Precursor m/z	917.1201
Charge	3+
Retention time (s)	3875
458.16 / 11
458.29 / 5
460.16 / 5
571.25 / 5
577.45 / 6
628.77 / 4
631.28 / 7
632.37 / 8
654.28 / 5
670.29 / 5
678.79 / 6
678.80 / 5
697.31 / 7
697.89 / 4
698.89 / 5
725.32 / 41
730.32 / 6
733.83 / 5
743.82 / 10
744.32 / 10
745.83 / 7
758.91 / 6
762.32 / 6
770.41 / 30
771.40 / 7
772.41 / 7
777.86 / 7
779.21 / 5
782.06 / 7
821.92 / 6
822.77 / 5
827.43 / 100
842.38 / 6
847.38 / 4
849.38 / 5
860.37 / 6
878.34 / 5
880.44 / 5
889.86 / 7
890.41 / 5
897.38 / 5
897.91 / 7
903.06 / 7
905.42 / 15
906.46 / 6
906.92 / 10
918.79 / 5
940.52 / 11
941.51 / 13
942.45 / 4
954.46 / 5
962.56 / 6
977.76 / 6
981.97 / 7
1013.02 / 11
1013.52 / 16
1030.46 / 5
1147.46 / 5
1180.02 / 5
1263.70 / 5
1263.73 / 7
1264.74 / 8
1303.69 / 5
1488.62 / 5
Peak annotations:
- y7, 770.41
- y8, 827.43
- y9, 940.52
- y12, 1263.73
- y12++, 632.37
- y13++, 697.89
- y18++, 1013.02
- b6, 654.28
- b7, 725.32
- internal PNQYQ, 631.28
- internal PNQYQM, 762.32
- y18++ iso1, 1013.52
- y12 iso1, 1264.74
Sequences that fit:
1) VMDPNPAPNQYQMPLLLGPNTPVSR (probable)
PTMs: none
Molecular formula: C121H193N33O36S2
Precursor mass error: -12.5 ppm
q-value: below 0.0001
Neutral mass: 2748.338 Da
Order not shown by the fragments: V1-P6, P8-Q12, P14-L16, P19-R25

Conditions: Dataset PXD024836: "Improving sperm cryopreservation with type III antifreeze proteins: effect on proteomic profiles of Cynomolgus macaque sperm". Conditions of this sample: organism: Macaca fascicularis; material: sperm. The digest was prepared with trypsin. Note that the instrument was timsTOF Pro.